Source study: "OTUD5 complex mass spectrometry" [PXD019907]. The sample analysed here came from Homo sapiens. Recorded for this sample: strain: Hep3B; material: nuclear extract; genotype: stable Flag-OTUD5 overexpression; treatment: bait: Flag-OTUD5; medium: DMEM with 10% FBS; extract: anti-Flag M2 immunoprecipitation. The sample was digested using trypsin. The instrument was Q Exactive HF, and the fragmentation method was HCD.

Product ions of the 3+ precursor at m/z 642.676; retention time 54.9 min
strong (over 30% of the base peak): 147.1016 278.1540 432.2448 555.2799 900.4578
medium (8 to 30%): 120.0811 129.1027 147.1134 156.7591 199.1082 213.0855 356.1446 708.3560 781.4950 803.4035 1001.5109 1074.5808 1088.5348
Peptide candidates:
  PTLNELGISTPEELGLDK 90%
Modifications: none
Formula: C84H140N20O31
Intensity explained: 64%
Cleavages seen: 8 of 17
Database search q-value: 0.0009
Organism: Homo sapiens
Neutral mass: 1925.006 Da
Fragment ions: 147.1134 (y1) | 432.2448 (y4) | 803.4035 (y7) | 900.4578 (y8) | 1001.5109 (y9) | 1088.5348 (y10) | 199.1082 (b2) | 555.2799 (b5) | 129.1027 (y1-H2O) | 708.3560 (b7-NH3) | 356.1446 (PEE internal)